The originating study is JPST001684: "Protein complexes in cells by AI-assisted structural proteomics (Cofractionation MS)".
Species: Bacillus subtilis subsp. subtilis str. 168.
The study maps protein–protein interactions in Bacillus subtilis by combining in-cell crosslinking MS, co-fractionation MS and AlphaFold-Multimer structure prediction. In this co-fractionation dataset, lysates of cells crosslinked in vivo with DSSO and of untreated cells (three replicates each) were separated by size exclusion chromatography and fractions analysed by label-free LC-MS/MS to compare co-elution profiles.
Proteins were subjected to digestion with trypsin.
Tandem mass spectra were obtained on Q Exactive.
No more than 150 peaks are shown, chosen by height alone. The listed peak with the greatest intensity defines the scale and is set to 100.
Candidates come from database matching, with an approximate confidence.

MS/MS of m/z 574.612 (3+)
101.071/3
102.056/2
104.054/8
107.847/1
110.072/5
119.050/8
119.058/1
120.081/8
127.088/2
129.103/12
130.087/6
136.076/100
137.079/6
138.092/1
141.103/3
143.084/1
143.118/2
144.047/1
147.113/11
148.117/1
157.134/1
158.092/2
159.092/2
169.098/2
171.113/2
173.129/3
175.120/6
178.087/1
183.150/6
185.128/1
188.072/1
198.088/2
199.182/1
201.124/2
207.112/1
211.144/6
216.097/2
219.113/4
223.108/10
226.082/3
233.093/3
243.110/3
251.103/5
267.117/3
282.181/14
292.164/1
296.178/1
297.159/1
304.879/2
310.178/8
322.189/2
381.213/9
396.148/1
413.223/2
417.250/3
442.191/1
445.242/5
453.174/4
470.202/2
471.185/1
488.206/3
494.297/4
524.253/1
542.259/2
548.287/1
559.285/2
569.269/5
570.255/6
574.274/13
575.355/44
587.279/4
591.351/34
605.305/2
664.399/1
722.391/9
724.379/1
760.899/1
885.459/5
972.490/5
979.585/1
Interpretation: QNTSGVYSYMPLAYK
Confidence: 99%
Runners-up: none in contention
Molecular formula: C78H116N18O24S; Explained intensity: 68%; Bond coverage: 11 of 14; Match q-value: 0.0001; From protein: Proline--tRNA ligase (proS, O31755)
Peak annotations: 147.113 [y1+], 310.178 [y2+], 381.213 [y3+], 494.297 [y4+], 591.351 [y5+], 296.178 [y5++], 722.391 [y6+], 885.459 [y7+], 972.490 [y8+], 243.110 [b2+], 488.206 [b5+], 587.279 [b6+], 129.103 [y1-H2O+], 130.087 [y1-NH3+], 292.164 [y2-H2O+], 226.082 [b2-NH3+], 470.202 [b5-H2O+], 471.185 [b5-NH3+], 569.269 [b6-H2O+], 570.255 [b6-NH3+], 101.071 [a1+], 559.285 [a6+], 157.134 [int. LA-CO], 183.150 [int. PL-CO], 185.128 [int. LA], 198.088 [int. NT-H2O], 211.144 [int. PL], 216.097 [int. NT], 223.108 [int. YS-CO], 233.093 [int. YS-H2O], 251.103 [int. YS], 282.181 [int. PLA], 413.223 [int. MPLA], 445.242 [int. PLAY], 104.054 [immonium M], 136.076 [immonium Y], 137.079 [immonium Y M+1], 148.117 [y1+ M+1]